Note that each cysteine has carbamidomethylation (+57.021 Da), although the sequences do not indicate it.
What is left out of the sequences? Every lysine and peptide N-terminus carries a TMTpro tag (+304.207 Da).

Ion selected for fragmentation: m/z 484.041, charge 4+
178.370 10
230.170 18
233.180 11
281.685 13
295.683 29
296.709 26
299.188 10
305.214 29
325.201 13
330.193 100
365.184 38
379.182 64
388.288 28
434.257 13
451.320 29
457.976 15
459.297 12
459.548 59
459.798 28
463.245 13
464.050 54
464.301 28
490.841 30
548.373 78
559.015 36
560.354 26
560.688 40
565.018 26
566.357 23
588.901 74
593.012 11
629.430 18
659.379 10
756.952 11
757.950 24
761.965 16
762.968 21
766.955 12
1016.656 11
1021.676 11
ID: ERS[+79.9663]PVKPK
Confidence: high, 99%
Chemical formula: C65[13C]21H149N16[15N]6O24P | Calculated monoisotopic mass: 1932.1379 Da | Intensity explained: 50% | Cleavages seen: 6 of 7 | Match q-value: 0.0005 | Species: Mus musculus | Measured neutral mass: 1932.135 Da
Peak labels: 330.193 [b3-H3PO4 2+] | 548.373 [y2] | 588.901 [y5 2+] | 379.182 [b3 2+] | 459.548 [precursor-H3PO4 4+] | 490.841 [y3 2+] | 295.683 [b2 2+] | 305.214 [cleaved tag] | 451.320 [y1] | 459.798 [precursor-H3PO4 4+ 13C] | 629.430 [internal-PVK] | 434.257 [b1] | 659.379 [b3-H3PO4]

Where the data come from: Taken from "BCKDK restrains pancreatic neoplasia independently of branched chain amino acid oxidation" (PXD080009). The sample analysed here came from Mus musculus. Proteolysis: trypsin. Mass spectrometer: Orbitrap Fusion Lumos. Fragmentation method: HCD.